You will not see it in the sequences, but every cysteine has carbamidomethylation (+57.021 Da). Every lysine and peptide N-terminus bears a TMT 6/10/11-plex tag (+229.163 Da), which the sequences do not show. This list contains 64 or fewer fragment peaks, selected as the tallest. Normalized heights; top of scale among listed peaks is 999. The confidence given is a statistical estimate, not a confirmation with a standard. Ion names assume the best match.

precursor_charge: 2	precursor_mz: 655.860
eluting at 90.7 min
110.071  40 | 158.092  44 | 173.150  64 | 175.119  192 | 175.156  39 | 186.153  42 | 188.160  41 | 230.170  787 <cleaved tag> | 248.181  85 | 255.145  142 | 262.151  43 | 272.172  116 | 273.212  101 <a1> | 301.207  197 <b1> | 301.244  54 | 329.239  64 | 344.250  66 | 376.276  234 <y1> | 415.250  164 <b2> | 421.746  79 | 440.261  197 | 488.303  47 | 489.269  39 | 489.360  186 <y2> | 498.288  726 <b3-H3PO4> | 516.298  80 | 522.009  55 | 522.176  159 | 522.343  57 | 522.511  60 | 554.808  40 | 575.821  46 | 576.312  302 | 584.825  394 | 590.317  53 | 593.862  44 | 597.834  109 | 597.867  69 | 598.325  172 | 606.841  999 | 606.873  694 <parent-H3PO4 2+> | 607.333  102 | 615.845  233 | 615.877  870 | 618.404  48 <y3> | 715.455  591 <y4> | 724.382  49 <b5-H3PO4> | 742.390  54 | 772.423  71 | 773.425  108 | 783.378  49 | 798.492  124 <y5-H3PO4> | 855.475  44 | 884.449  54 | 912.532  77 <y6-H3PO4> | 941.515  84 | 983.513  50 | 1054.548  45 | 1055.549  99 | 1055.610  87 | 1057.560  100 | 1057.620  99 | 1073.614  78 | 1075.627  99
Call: ANT(ph)PELK
Conf.: 99%
Mods: phosphorylation on T3
Elemental formula: C49[13C]8H98N11[15N]2O19P
Share of listed intensity explained: 38%
Bond coverage: 6 of 6
Protein: Protein ECT2 (Ect2, Q07139)
Protein's organism: Mus musculus
Precursor neutral mass: 1309.705 Da

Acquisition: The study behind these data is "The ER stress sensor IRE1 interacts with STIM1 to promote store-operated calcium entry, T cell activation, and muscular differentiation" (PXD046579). Source organism: Mus musculus. Conditions of this sample: strain: mouse embryonic fibroblasts; material: cells; medium: 25 mM glucose medium; extract: Fe-NTA phosphopeptide enrichment; mixed genotypes: IRE1 knockout and IRE1 knockout with IRE1-HA re-expression. Protease for the digest: trypsin. Peptides were fragmented with HCD and the spectra were recorded on Orbitrap Fusion Lumos.